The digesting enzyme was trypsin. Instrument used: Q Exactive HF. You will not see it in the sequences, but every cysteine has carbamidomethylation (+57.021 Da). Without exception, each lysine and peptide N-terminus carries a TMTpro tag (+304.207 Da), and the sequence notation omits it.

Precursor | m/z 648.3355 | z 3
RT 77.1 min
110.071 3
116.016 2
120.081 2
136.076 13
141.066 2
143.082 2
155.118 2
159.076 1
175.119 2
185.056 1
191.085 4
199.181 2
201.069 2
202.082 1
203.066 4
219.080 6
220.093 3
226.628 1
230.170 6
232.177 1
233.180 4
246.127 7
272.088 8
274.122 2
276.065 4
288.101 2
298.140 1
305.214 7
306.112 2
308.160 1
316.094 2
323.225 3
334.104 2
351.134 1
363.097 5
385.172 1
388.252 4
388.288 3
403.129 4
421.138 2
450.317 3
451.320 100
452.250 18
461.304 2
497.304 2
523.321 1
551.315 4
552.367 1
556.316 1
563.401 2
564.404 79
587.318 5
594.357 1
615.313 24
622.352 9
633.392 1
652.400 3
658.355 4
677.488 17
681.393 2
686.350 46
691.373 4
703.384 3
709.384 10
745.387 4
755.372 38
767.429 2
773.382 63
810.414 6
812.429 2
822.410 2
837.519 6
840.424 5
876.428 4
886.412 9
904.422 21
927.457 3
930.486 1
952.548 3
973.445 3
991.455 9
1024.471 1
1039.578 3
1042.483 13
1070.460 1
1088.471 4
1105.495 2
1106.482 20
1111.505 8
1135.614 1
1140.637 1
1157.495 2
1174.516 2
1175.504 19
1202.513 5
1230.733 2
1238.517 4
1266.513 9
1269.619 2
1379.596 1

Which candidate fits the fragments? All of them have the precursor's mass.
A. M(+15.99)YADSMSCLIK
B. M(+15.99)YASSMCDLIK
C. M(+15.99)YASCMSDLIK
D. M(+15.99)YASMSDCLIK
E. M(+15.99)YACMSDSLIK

D: M(+15.99)YASMSDCLIK.

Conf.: almost certain
Fragment ions:
y1: 451.32
y2: 564.40
b4: 773.38
b3: 686.35
b4-H2O: 755.37
b2: 615.31
b5: 904.42
b7: 1106.48
b1: 452.25
y3: 677.49
b7-CH4SO: 1042.48
Y immonium: 136.08
b4-CH4SO: 709.38
b6: 991.46
b5-H2O: 886.41
b3-CH4SO: 622.35
b8: 1266.51
internal-CL-CO: 246.13
tag ion: 305.21
y4: 837.52
internal-SM: 219.08
internal-SDC: 363.10
b8-CH4SO: 1202.51
b5-CH4SO: 840.42
a2: 587.32
a4: 745.39
internal-DC: 276.07
b7-H2O: 1088.47
internal-SM-CO: 191.09
internal-SD: 203.07
b2-CH4SO: 551.32
a5: 876.43
a3: 658.36
a8: 1238.52
y5: 952.55
b6-H2O: 973.45
b6-CH4SO: 927.46
y6: 1039.58
internal-CL: 274.12
internal-MSD: 334.10
internal-SMSD: 421.14
internal-AS-H2O: 141.07
internal-SMS-H2O: 288.10
internal-SMS: 306.11
internal-MSD-H2O: 316.09
internal-SM-H2O: 201.07
internal-AS: 159.08
internal-SD-H2O: 185.06
b9: 1379.60